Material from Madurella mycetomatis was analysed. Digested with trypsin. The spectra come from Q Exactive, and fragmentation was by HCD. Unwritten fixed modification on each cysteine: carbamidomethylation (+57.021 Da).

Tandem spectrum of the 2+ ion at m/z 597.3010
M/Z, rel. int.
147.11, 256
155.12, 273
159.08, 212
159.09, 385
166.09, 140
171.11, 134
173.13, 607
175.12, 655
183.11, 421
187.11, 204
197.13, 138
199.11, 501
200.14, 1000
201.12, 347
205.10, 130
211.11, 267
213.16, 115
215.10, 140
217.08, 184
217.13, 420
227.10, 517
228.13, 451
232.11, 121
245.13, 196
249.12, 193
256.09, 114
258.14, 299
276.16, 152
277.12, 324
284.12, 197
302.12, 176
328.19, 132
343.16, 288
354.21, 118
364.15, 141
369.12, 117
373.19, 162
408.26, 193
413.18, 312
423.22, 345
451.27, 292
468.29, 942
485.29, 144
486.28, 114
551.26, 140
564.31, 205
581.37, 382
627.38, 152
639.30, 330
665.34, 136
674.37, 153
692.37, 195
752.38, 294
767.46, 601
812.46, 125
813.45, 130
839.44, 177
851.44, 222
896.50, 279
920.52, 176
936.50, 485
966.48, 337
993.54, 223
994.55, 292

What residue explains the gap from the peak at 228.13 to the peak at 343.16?
That is a gap of 115.03, so it matches aspartate (D) (residue mass 115.03).

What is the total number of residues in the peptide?
Its length is 10 residues.

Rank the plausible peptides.
NLDVLSEFEK - 90%

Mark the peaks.
147.11 (y(1)+); 200.14 (a(2)+); 211.11 (b(2)-NH3+); 228.13 (b(2)+); 258.14 (y(2)-H2O+); 276.16 (y(2)+); 328.19 (int. LDV); 343.16 (b(3)+); 364.15 (int. SEF); 423.22 (y(3)+); 639.30 (y(5)+); 752.38 (y(6)+); 966.48 (y(8)+)

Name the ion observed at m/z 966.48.
You are looking at y(8)+ at m/z 966.48, which corresponds to the last 8 residues (DVLSEFEK), charge 1+.